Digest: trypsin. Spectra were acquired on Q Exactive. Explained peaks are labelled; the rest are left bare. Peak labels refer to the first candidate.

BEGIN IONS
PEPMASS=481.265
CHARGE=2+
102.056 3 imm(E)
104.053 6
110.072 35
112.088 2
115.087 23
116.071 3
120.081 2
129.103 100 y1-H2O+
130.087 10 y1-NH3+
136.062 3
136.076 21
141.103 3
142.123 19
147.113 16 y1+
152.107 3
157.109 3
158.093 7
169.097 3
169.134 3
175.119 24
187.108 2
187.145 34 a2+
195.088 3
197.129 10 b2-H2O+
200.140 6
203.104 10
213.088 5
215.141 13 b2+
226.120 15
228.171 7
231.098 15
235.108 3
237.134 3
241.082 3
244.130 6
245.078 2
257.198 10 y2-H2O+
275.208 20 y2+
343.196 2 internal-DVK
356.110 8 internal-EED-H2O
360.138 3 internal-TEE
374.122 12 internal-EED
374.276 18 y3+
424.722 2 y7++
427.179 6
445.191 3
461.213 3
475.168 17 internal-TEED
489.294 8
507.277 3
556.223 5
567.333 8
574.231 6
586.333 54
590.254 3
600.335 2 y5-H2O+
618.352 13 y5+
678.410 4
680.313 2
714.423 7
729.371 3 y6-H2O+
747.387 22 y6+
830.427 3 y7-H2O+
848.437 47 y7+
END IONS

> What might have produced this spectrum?
ITEEDVKK (secure)

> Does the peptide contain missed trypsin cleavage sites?
Missed after K7; count 1.

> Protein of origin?
Dihydrolipoyllysine-residue acetyltransferase component of pyruvate dehydrogenase complex, mitochondrial (mrp-3, P20285), residues 205 to 212.

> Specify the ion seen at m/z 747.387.
The signal at m/z 747.387 is annotated y6+: the last 6 residues (EEDVKK), charge 1+.

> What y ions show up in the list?
y1, y2, y3, y5, y6 and y7.